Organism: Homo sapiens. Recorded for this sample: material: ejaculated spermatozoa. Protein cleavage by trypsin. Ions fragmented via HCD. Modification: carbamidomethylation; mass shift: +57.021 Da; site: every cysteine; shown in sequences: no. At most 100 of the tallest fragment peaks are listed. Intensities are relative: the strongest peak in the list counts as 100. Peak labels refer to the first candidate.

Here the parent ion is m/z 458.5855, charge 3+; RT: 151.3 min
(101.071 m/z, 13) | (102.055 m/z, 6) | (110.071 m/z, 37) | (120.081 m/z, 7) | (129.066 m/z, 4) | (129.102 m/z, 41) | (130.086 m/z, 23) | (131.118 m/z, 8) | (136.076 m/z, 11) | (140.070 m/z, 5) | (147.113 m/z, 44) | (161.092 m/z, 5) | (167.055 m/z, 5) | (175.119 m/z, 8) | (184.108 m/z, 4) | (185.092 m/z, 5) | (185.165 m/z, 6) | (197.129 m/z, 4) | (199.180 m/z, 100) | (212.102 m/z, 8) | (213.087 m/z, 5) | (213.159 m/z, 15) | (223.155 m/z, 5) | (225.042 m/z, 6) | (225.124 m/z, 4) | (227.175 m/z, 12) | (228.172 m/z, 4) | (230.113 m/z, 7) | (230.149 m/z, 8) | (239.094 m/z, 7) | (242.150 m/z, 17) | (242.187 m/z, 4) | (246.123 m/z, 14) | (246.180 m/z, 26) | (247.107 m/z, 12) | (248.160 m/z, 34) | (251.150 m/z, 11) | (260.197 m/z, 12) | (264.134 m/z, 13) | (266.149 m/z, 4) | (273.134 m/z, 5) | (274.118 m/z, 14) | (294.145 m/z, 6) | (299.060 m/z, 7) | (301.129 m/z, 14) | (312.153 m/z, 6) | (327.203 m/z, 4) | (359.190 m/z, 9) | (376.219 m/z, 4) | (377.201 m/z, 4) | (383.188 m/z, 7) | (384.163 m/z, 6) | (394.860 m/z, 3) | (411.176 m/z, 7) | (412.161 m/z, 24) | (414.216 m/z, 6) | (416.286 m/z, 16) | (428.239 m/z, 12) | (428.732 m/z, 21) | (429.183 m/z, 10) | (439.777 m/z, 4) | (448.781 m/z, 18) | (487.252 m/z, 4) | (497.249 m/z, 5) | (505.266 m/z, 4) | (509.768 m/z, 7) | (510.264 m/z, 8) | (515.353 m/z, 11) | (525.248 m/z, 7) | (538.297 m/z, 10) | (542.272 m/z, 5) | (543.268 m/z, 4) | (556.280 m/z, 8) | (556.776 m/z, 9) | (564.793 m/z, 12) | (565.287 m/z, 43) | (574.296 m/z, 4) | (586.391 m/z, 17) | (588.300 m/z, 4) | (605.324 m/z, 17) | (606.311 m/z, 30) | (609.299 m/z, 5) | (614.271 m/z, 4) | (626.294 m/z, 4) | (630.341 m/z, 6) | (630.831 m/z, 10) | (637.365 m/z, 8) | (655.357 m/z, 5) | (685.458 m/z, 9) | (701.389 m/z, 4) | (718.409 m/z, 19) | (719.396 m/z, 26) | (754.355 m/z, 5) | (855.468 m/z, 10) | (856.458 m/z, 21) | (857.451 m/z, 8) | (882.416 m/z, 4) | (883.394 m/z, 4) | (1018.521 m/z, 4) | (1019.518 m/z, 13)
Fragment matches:
101.071	immonium Q
110.071	immonium H
129.102	y1-H2O
130.086	y1-NH3
136.076	immonium Y
147.113	y1
199.180	a2
212.102	internal QT-H2O
223.155	internal HL-CO
227.175	b2
230.113	internal QT
230.149	y2-H2O
242.150	internal IQ
248.160	y2
251.150	internal HL
273.134	internal YH-CO
301.129	internal YH
359.190	y3-NH3
376.219	y3
414.216	internal YHL
428.732	y7²⁺
487.252	y4-H2O
505.266	y4
510.264	y8²⁺
542.272	internal IQYH
565.287	y9-H2O²⁺
574.296	y9²⁺
588.300	y5-H2O
605.324	b10-H2O²⁺
606.311	y5
630.831	y10²⁺
655.357	b5
701.389	y6-H2O
719.396	y6
856.458	y7
1019.518	y8
Peptide: LIQYHLTQ[Deamidated]QTK, 0.75; else LIQYHLTQQ[Deamidated]TK, 0.25
Localization is not certain.
Protein match: A-kinase anchor protein 4 (AKAP4, Q5JQC9)
Protein positions: 551-561
Precursor neutral mass: 1372.735 Da